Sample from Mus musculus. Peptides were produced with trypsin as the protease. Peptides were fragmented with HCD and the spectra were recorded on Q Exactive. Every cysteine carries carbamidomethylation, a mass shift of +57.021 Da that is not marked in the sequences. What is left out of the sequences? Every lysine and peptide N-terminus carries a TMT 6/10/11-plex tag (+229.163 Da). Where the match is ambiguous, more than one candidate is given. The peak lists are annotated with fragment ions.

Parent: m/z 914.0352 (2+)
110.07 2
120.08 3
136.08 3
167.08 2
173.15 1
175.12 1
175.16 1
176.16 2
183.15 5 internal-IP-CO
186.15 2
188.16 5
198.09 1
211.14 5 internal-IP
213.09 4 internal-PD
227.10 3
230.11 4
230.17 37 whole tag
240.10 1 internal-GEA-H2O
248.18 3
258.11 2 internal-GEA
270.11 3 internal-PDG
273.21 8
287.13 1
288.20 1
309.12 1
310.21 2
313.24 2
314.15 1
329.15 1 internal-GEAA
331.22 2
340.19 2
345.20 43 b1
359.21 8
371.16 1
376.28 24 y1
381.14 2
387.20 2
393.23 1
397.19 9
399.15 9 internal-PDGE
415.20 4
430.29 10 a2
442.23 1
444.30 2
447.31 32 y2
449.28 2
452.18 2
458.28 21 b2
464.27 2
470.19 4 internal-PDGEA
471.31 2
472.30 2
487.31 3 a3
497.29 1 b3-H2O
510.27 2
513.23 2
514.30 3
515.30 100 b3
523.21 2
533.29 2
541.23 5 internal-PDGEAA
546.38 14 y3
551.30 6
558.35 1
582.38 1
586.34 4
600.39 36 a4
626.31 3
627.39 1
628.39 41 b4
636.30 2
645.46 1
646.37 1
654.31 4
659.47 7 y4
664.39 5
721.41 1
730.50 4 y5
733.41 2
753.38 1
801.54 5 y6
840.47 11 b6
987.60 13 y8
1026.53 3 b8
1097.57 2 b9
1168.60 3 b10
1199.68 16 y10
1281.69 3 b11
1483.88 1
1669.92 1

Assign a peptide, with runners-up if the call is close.
DLGIPDGEAALVAK 99%